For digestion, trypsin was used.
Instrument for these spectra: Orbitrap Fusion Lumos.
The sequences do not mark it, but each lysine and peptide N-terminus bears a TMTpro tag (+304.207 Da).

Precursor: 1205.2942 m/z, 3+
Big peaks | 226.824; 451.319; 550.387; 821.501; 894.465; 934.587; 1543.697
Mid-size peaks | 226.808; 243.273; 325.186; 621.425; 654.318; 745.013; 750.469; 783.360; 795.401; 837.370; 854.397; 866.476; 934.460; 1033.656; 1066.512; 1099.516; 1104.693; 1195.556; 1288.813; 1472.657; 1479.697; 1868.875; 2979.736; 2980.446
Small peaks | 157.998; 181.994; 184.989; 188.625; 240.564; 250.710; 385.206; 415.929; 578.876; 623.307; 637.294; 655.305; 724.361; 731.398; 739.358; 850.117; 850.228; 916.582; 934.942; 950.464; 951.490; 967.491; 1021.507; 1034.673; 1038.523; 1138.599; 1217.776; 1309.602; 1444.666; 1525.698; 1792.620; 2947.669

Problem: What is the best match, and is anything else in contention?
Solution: GM[+15.9949]NTAVGDEGGYAPNLGSNAEALAVIAEAVK
Confidence: 0.99

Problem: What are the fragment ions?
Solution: y1+ (451.32) | b13+ (1543.70) | y2+ (550.39) | y5+ (821.50) | b6+ (894.47) | y6+ (934.59) | y3+ (621.43) | b12+ (1472.66) | y4+ (750.47) | y7+ (1033.66) | b5+ (795.40) | b9+ (1195.56) | y8+ (1104.69) | b13-CH4SO+ (1479.70) | b8+ (1066.51) | int(PNL) (325.19) | b7-NH3+ (934.46) | a6+ (866.48) | y10+ (1288.81) | y9+ (1217.78) | a12+ (1444.67) | b7+ (951.49) | int(AEAL) (385.21) | b13-H2O+ (1525.70) | a8+ (1038.52) | b11+ (1309.60) | b4+ (724.36) | y6-H2O+ (916.58) | b5-CH4SO+ (731.40) | b3+ (623.31)

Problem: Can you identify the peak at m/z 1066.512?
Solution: The m/z 1066.512 peak is b8+, meaning the first 8 residues (GMNTAVGD), charge 1+.

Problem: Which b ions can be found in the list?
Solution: b3, b4, b5, b6, b7, b8, b9, b11, b12 and b13.

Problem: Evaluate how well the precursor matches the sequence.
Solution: The computed m/z is 1205.2936; the error is therefore +0.5 ppm.

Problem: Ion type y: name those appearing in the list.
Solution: y1, y2, y3, y4, y5, y6, y7, y8, y9 and y10.